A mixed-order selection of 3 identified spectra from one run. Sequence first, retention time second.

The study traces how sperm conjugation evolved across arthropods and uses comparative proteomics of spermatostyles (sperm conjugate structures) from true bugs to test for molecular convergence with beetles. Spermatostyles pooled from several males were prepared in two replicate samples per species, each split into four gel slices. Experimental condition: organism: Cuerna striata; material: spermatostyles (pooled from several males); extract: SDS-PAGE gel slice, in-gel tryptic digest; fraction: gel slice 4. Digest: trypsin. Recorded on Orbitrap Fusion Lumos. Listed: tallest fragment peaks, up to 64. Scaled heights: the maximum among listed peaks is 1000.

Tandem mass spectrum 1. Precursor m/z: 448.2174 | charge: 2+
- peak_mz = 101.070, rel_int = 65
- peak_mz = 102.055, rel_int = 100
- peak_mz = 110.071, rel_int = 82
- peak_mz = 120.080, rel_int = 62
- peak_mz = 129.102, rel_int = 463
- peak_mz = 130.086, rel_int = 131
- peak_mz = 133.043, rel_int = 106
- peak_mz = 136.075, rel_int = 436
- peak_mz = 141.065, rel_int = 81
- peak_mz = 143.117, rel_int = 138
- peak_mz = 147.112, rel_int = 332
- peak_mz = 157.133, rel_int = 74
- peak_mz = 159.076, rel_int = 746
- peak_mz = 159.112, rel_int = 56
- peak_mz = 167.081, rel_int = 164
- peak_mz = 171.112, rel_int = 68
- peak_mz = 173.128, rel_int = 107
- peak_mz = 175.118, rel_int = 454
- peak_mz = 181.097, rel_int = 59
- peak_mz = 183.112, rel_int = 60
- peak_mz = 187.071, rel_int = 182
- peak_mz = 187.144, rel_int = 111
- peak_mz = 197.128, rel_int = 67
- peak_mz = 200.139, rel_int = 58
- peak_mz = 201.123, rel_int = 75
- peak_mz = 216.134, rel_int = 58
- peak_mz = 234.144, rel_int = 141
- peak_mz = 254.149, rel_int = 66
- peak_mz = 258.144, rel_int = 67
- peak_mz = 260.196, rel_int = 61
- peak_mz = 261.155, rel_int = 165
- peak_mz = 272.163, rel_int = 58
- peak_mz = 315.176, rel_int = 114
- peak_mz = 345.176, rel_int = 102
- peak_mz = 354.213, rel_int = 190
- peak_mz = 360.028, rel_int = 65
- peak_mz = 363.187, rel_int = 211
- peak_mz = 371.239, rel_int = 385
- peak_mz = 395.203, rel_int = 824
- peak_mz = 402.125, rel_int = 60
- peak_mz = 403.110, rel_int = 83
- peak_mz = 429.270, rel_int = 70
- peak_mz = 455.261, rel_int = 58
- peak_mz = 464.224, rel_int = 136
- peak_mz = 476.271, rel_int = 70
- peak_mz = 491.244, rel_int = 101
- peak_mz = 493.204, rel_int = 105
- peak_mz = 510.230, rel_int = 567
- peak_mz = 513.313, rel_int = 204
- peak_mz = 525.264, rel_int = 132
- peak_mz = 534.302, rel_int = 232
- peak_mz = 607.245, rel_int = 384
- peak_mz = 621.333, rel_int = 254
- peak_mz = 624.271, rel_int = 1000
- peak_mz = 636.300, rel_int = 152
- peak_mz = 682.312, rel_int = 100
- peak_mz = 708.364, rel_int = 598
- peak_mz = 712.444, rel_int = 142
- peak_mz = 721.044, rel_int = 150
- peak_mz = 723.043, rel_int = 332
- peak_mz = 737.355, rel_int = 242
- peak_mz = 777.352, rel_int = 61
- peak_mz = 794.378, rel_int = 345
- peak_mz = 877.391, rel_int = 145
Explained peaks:
y5 624.27
y3 395.20
b2 159.08
y4 510.23
y1 175.12
imm. Y 136.08
y5-17 607.25
y7 794.38
y6 737.36
int. GL-28 143.12
y4-17 493.20
b2-18 141.07
int. GL 171.11
b3-18 254.15
y7-17 777.35
b3 272.16
Candidates, best first: {"TGLNN[+0.9840]GYR": "very strong, 99%"}
Elution time: 36.5 minutes

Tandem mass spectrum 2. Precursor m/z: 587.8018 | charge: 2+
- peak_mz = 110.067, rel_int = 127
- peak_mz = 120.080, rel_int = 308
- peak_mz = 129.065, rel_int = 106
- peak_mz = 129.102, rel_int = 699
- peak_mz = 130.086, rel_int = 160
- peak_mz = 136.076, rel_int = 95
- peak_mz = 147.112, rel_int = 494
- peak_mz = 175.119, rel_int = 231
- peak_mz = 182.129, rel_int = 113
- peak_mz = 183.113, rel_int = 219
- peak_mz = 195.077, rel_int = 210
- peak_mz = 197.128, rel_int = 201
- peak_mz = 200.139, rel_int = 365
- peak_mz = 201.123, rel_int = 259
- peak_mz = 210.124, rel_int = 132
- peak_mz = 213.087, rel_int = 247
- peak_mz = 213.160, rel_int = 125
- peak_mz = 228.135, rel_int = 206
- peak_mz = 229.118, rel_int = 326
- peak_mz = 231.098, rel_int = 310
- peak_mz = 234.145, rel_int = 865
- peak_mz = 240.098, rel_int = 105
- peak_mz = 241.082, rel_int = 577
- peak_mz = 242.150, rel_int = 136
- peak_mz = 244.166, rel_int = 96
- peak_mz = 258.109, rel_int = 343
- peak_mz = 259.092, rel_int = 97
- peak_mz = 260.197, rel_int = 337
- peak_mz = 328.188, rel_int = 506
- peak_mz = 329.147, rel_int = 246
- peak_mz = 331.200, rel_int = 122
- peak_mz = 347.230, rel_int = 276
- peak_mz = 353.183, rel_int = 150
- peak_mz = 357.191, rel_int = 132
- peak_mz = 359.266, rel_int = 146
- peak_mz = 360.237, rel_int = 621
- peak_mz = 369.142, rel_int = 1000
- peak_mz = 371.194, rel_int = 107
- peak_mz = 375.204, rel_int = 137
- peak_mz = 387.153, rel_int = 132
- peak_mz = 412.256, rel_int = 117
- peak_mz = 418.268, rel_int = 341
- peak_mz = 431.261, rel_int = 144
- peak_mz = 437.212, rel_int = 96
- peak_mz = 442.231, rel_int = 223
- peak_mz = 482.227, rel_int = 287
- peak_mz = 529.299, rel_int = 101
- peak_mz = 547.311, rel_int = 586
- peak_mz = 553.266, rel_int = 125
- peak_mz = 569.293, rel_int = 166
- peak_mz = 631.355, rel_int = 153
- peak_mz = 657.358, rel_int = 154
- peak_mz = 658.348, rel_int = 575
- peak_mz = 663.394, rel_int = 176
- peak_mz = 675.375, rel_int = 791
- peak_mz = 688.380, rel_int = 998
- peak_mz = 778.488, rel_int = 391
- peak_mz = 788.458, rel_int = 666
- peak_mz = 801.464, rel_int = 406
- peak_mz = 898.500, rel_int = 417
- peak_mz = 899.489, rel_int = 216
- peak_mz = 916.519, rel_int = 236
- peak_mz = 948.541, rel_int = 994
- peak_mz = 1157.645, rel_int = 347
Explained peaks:
b3-18 369.14
y2 234.15
y6 675.38
y1-18 129.10
y7 788.46
y5 547.31
b2-18 241.08
y6-17 658.35
y1 147.11
y8-18 898.50
int. EQ 258.11
y4 418.27
a2 231.10
b4-18 482.23
y3 347.23
int. IS 201.12
int. QEA 329.15
y8 916.52
int. LQEA 442.23
int. IS-18 183.11
y8-17 899.49
y1-17 130.09
y6-18 657.36
int. EQL-18 353.18
int. QL 242.15
b3 387.15
int. EQL 371.19
int. EQ-18 240.10
y5-18 529.30
b2 259.09
Candidates, best first: {"EEQLQEAISK": "very strong, 99%"}
Elution time: 47.9 minutes

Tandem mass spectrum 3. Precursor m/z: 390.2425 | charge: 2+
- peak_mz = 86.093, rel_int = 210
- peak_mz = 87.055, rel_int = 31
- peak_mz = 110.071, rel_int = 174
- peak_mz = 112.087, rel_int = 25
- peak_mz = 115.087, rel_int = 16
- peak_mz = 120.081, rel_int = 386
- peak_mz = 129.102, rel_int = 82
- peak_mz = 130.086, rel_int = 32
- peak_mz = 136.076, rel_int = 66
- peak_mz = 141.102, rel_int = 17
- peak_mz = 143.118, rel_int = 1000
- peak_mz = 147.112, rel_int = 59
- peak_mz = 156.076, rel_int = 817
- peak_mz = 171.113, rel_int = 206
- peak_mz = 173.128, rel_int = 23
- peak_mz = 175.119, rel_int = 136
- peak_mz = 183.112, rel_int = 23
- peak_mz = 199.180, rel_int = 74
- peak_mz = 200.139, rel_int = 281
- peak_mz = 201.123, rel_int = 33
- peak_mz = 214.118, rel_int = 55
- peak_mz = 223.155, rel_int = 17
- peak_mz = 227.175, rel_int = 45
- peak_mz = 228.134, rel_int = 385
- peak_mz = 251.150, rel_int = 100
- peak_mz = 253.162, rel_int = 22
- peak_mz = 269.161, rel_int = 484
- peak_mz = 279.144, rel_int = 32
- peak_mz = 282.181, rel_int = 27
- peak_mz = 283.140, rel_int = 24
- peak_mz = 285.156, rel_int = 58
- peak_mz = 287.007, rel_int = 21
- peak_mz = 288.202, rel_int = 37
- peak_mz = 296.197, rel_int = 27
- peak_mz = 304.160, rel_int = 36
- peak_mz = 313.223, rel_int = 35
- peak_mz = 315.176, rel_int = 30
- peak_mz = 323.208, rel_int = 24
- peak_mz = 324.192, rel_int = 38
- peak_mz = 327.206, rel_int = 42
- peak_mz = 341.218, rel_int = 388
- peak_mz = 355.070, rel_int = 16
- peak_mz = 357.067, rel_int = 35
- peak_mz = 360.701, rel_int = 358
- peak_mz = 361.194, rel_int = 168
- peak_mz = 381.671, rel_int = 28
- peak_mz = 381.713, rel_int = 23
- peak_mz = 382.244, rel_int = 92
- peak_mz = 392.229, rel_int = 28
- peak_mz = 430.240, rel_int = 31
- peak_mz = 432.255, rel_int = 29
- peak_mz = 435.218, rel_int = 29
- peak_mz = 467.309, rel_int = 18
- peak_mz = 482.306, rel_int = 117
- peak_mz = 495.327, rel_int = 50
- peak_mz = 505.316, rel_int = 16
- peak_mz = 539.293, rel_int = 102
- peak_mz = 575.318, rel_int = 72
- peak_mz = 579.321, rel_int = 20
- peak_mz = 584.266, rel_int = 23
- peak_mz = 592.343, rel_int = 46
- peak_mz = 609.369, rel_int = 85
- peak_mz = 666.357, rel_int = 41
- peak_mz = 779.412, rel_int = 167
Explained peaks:
a2 143.12
y1 156.08
y2 269.16
int. NLI 341.22
int. NL 228.13
int. NL-28 200.14
b2 171.11
imm. H 110.07
y2-18 251.15
y3 382.24
y5 609.37
int. LI-28 199.18
b3 285.16
int. VN 214.12
y4 495.33
y5-17 592.34
int. LI 227.18
imm. N 87.06
Candidates, best first: {"AVNLIIH": "strong, 95%"}
Elution time: 62.3 minutes